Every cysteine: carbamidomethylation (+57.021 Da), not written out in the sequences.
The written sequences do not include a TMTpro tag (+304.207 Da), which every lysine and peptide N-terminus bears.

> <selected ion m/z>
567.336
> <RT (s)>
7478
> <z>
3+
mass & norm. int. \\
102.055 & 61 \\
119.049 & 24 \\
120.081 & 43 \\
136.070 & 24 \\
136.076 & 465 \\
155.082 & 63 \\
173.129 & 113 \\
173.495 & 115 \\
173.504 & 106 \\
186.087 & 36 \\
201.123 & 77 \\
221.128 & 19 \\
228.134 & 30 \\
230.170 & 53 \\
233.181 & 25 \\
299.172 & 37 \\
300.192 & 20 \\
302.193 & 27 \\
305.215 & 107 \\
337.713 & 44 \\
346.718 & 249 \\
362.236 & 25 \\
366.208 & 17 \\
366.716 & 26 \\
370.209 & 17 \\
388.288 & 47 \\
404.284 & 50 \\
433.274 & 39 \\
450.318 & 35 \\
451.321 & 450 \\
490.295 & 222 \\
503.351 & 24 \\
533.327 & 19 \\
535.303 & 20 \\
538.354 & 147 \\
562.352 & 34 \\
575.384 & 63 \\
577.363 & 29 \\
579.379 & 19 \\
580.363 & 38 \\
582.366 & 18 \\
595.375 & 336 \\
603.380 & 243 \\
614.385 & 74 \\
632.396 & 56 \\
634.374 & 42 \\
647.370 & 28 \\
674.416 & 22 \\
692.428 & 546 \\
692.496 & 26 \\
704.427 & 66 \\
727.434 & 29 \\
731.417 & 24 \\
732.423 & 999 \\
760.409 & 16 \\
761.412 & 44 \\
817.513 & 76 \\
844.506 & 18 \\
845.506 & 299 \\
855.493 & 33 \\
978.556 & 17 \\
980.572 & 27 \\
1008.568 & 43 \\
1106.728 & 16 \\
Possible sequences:
- GAGIEIYPGSK (confidence 0.99)
Modifications: only the fixed ones; Formula: C65[13C]14H128N14[15N]4O22; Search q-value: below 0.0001; From protein: SHC SH2 domain-binding protein 1 (Shcbp1, Q9Z179); Position in protein: 489-499; Protein's organism: Mus musculus; Measured neutral mass: 1698.986 Da
Peak identities: 732.42 b5, 692.43 y4, 136.08 immonium Y, 451.32 y1, 595.38 y3, 845.51 b6, 346.72 y4^2+, 603.38 b4, 490.30 b3, 538.35 y2, 305.22 intact tag, 817.51 a6, 704.43 a5, 575.38 a4, 155.08 internal PG, 102.06 immonium E, 337.71 y4-H2O^2+, 1008.57 b7, 433.27 b2, 855.49 y5, 577.36 y3-H2O, 980.57 a7, 362.24 b1, 674.42 y4-H2O

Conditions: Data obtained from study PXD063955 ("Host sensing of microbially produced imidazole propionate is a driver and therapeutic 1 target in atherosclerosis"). The biological material was derived from Mus musculus. The enzyme used for digestion was trypsin. The spectra come from Orbitrap Fusion, and fragmentation was by HCD.